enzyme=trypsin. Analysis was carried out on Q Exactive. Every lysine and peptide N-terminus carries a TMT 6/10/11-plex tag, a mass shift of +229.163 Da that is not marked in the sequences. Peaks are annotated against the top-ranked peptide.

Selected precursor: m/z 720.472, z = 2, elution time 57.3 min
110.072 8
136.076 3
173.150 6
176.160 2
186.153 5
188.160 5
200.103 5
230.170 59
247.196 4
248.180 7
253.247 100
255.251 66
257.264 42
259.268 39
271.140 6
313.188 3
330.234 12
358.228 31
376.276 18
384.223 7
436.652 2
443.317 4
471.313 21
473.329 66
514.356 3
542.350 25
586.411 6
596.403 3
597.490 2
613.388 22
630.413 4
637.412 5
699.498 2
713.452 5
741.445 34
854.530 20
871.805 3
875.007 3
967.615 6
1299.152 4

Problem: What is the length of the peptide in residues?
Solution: 9 residues in total.

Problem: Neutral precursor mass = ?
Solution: 1438.929 Da, where the mass equals 2 times (m/z − 1.00728).

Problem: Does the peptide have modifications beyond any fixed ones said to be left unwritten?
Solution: No modification to report.

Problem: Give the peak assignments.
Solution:
376.276 → y1 +K
473.329 → y2 +P
586.411 → y3 +I
699.498 → y4 +L
358.228 → b1 +Q
471.313 → b2 +L
542.350 → b3 +A
613.388 → b4 +A
741.445 → b5 +Q
854.530 → b6 +L
967.615 → b7 +I
330.234 → a1
443.317 → a2
514.356 → a3
713.452 → a5
200.103 → int(AQ)
271.140 → int(AAQ)
313.188 → int(AQL)
384.223 → int(LAAQ)
230.170 → cleaved tag

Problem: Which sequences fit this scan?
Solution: QLAAQLIPK 99%

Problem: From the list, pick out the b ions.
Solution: b1, b2, b3, b4, b5, b6 and b7.

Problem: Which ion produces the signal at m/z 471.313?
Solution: m/z 471.313 is labelled b2, which refers to the first 2 residues (QL), charge 1+.

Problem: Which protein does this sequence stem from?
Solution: Apoptosis inhibitor 5 (KIW84_073065, A0A9D4VMM3, Pisum sativum), residues 102 to 110.

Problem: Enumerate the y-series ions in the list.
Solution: y1, y2, y3 and y4.